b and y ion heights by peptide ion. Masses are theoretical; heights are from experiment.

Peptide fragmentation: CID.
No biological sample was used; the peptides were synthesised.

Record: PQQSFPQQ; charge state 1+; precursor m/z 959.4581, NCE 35
354.177, 84 (b3)
372.188, 78 (y3)
441.209, 11 (b4)
519.256, 23 (y4)
588.278, 100 (b5)
606.288, 3 (y5)
685.330, 10 (b6)
734.347, 34 (y6)
813.389, 61 (b7)
862.405, 3 (y7)

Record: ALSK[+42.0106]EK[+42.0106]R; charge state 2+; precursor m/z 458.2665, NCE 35
175.119, 6 (y1)
185.128, 15 (b2)
272.160, 4 (b3)
322.690, 1 (y4++)
345.224, 13 (y2)
366.206, 100 (y5++)
422.748, 10 (y6++)
442.266, 3 (b4)
474.267, 19 (y3)
571.309, 5 (b5)
644.373, 12 (y4)
731.405, 71 (y5)
741.414, 7 (b6)

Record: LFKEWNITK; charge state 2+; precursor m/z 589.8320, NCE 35
238.147, 2 (y4++)
248.160, 23 (y2)
259.652, 2 (b4++)
261.160, 17 (b2)
352.692, 1 (b5++)
361.245, 16 (y3)
389.255, 3 (b3)
395.708, 2 (y6++)
409.713, 2 (b6++)
459.756, 61 (y7++)
466.255, 3 (b7++)
475.287, 2 (y4)
516.779, 5 (b8++)
518.297, 4 (b4)
533.290, 100 (y8++)
661.367, 5 (y5)
704.377, 5 (b5)
790.409, 2 (y6)
818.420, 12 (b6)
918.504, 95 (y7)
931.504, 27 (b7)
1032.551, 19 (b8)
1065.573, 6 (y8)

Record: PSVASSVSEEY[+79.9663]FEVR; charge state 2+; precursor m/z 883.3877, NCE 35
274.187, 4 (y2)
284.160, 3 (b3)
355.198, 6 (b4)
403.230, 5 (y3)
442.230, 5 (b5)
526.210, 1 (y7++)
529.262, 5 (b6)
550.298, 9 (y4)
569.726, 2 (y8++)
619.260, 2 (y9++)
628.330, 7 (b7)
662.776, 5 (y10++)
706.292, 3 (y11++)
715.362, 2 (b8)
741.811, 5 (y12++)
791.345, 6 (y13++)
793.328, 25 (y5)
834.861, 13 (y14++)
844.405, 9 (b9)
922.371, 12 (y6)
973.447, 7 (b10)
1051.413, 4 (y7)
1138.445, 100 (y8)
1216.477, 4 (b11)
1237.514, 21 (y9)
1324.546, 25 (y10)
1363.545, 3 (b12)
1411.578, 20 (y11)
1482.615, 13 (y12)
1492.588, 6 (b13)
1581.683, 2 (y13)
1591.656, 6 (b14)
1668.715, 1 (y14)

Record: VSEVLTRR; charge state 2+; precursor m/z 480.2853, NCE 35
175.119, 70 (y1)
187.108, 7 (b2)
273.180, 11 (y4++)
316.150, 19 (b3)
322.714, 74 (y5++)
331.220, 4 (y2)
387.235, 26 (y6++)
415.219, 100 (b4)
430.751, 30 (y7++)
432.268, 15 (y3)
528.303, 44 (b5)
545.352, 19 (y4)
644.420, 7 (y5)
785.452, 48 (b7)

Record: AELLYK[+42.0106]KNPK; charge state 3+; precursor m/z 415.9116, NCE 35
201.087, 12 (b2)
314.171, 2 (b3)
410.240, 3 (y6++)
466.782, 11 (y7++)
523.324, 100 (y8++)
587.845, 10 (y9++)